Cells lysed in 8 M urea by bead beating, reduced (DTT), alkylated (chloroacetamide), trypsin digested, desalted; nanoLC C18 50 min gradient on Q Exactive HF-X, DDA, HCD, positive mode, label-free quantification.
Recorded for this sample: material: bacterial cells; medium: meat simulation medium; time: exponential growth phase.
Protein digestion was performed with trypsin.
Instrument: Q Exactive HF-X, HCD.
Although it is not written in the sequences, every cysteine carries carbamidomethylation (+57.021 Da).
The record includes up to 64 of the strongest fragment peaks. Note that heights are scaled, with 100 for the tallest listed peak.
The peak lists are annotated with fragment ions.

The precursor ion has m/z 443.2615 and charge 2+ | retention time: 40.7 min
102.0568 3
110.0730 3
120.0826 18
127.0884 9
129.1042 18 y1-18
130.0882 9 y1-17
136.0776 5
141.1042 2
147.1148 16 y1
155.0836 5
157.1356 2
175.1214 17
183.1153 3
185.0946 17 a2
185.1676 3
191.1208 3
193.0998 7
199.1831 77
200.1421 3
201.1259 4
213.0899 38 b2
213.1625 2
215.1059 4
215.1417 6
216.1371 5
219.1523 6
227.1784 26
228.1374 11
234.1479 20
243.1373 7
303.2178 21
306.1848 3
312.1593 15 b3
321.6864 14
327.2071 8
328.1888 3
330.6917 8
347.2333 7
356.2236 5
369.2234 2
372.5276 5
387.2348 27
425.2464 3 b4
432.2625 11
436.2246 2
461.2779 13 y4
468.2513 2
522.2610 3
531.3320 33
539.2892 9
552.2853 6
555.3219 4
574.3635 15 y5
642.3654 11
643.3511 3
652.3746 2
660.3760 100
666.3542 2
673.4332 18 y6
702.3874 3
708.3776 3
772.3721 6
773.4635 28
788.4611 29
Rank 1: DPVLSNLK - 0.90
Formula: C39H68N10O13
Theoretical neutral mass: 884.4967 Da
Intensity explained: 21%
Backbone bonds with an ion: 4 of 7
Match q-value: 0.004
Taxon: Carnobacterium divergens
Observed mass: 884.508 Da